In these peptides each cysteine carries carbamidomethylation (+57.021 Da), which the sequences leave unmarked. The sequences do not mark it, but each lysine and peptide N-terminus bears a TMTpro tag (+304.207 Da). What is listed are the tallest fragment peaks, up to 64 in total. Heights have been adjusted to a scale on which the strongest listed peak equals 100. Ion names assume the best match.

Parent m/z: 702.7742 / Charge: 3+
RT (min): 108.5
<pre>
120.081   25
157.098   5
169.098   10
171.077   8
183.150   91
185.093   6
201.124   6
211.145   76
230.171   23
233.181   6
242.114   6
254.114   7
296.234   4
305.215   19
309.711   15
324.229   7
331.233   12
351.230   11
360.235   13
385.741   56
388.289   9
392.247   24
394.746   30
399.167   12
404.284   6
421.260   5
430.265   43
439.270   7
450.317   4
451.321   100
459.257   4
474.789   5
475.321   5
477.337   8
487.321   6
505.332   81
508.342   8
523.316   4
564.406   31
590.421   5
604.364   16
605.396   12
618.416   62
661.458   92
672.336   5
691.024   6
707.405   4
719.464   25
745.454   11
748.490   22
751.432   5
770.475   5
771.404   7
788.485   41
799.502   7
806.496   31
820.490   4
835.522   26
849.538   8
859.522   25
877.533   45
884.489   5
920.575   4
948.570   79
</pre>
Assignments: 157.098: internal-SP-CO; 169.098: internal-AP; 183.150: internal-PL-CO; 185.093: internal-SP; 201.124: internal-IS; 211.145: internal-PL; 305.215: intact tag; 324.229: internal-PLI; 331.233: y3²⁺; 392.247: b1; 451.321: y1; 477.337: a2; 487.321: b2-H2O; 505.332: b2; 564.406: y2; 590.421: a3; 618.416: b3; 661.458: y3; 719.464: b4; 748.490: y4; 788.485: b5-H2O; 806.496: b5; 835.522: y5; 849.538: a6; 859.522: b6-H2O; 877.533: b6; 920.575: a7; 948.570: b7
Likeliest peptide: SIITSAAPLISSPLK 99%
Modified residues: only the fixed ones
Molecular formula: C84[13C]14H170N18[15N]4O27
Calculated monoisotopic mass: 2105.2957 Da
Mass error: +2.4 ppm
Matched intensity: 70%
Backbone bonds with an ion: 12 of 14
Protein: Ankyrin-3 (Ank3, O70511)
Protein's organism: Rattus norvegicus
Precursor neutral mass: 2105.301 Da

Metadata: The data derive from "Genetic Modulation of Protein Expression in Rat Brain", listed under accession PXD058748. Source organism: Rattus norvegicus. Sample conditions: material: whole brain. Digestion enzyme: trypsin. Data were collected with HCD fragmentation on Orbitrap Fusion.